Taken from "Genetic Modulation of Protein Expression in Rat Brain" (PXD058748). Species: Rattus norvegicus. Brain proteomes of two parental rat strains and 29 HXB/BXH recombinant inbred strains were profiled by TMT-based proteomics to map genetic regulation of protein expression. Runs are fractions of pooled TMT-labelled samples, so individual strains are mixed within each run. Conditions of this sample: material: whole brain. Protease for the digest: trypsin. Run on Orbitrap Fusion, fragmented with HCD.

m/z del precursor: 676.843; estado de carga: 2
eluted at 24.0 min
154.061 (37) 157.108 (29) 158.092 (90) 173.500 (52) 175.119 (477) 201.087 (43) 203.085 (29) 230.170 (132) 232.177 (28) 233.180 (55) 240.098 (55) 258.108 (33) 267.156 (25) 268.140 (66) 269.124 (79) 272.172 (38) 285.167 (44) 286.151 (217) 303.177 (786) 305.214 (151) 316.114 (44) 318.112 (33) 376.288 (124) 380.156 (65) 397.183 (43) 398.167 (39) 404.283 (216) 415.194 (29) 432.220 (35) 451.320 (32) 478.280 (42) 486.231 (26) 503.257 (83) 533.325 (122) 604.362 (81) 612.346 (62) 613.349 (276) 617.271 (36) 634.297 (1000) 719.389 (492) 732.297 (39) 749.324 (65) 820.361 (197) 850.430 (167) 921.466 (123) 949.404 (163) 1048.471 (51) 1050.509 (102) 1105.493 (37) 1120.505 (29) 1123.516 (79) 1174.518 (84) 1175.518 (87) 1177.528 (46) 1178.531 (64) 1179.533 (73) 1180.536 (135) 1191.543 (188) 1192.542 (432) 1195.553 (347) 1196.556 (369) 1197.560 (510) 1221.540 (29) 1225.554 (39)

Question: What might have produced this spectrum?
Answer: [+304.2071]-VEADMAEQR, 99%

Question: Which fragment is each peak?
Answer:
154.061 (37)[unassigned] 157.108 (29)[y1-H2O+] 158.092 (90)[y1-NH3+] 173.500 (52)[unassigned] 175.119 (477)[y1+] 201.087 (43)[int(EA)] 203.085 (29)[int(MA)] 230.170 (132)[unassigned] 232.177 (28)[unassigned] 233.180 (55)[unassigned] 240.098 (55)[int(EQ-H2O)] 258.108 (33)[int(EQ)] 267.156 (25)[unassigned] 268.140 (66)[unassigned] 269.124 (79)[unassigned] 272.172 (38)[unassigned] 285.167 (44)[y2-H2O+] 286.151 (217)[y2-NH3+] 303.177 (786)[y2+] 305.214 (151)[intact tag] 316.114 (44)[int(EAD)] 318.112 (33)[int(ADM)] 376.288 (124)[a1+] 380.156 (65)[unassigned] 397.183 (43)[unassigned] 398.167 (39)[unassigned] 404.283 (216)[b1+] 415.194 (29)[y3-NH3+] 432.220 (35)[y3+] 451.320 (32)[unassigned] 478.280 (42)[unassigned] 486.231 (26)[y4-NH3+] 503.257 (83)[y4+] 533.325 (122)[b2+] 604.362 (81)[b3+] 612.346 (62)[unassigned] 613.349 (276)[unassigned] 617.271 (36)[y5-NH3+] 634.297 (1000)[y5+] 719.389 (492)[b4+] 732.297 (39)[y6-NH3+] 749.324 (65)[y6+] 820.361 (197)[y7+] 850.430 (167)[b5+] 921.466 (123)[b6+] 949.404 (163)[y8+] 1048.471 (51)[unassigned] 1050.509 (102)[b7+] 1105.493 (37)[unassigned] 1120.505 (29)[unassigned] 1123.516 (79)[unassigned] 1174.518 (84)[unassigned] 1175.518 (87)[unassigned] 1177.528 (46)[unassigned] 1178.531 (64)[unassigned] 1179.533 (73)[unassigned] 1180.536 (135)[unassigned] 1191.543 (188)[unassigned] 1192.542 (432)[unassigned] 1195.553 (347)[unassigned] 1196.556 (369)[unassigned] 1197.560 (510)[unassigned] 1221.540 (29)[unassigned] 1225.554 (39)[unassigned]

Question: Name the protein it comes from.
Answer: Small ribosomal subunit protein uS5m (Mrps5, D3ZYT2), residues 170 to 178.

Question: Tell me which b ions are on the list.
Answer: b1, b2, b3, b4, b5, b6 and b7.

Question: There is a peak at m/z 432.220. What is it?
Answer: The ion y3+ gives the peak at m/z 432.220; it corresponds to the last 3 residues (EQR), charge 1+.